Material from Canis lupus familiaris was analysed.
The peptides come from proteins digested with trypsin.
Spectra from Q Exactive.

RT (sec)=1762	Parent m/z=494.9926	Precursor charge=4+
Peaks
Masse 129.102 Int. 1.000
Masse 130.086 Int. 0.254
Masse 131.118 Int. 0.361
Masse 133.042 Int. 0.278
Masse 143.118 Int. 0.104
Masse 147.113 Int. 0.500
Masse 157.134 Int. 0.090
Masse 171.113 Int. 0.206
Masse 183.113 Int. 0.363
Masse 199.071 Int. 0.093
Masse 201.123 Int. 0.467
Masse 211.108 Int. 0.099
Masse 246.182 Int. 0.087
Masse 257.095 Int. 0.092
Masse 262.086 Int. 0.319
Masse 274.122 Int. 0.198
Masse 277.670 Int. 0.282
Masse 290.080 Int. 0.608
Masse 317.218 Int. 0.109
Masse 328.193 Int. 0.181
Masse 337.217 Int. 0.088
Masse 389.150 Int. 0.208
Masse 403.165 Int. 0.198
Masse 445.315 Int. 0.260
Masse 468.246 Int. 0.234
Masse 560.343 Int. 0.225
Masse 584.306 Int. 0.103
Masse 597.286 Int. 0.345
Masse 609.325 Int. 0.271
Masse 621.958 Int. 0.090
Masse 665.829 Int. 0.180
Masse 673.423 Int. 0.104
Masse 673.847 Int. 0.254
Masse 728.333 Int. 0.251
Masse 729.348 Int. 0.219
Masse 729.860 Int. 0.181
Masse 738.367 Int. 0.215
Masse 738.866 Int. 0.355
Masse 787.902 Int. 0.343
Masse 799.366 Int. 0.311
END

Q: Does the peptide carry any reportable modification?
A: Yes - carbamidomethylation on C2.

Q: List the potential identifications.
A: IC(cam)EVEEGDKEDIDKAVK
Est. probability: 99%
Alternatives: -

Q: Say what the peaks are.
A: 147.113 y1, 246.182 y2, 317.218 y3, 445.315 y4, 560.343 y5, 673.423 y6, 337.217 y6 2+, 609.325 y11 2+, 673.847 y12 2+, 738.367 y13 2+, 787.902 y14 2+, 621.958 y16 3+, 274.122 b2, 403.165 b3, 129.102 y1-H2O, 130.086 y1-NH3, 729.860 y13-NH3 2+, 389.150 int C(cam)EV, 133.042 immonium C(cam), 738.866 y13 2+ isotope

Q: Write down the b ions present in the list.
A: b2 and b3.

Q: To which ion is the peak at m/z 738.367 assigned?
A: m/z 738.367 is y13 2+: the last 13 residues (EEGDKEDIDKAVK), charge 2+.

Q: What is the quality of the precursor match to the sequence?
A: A theoretical m/z of 494.9925 puts the error at +0.2 ppm.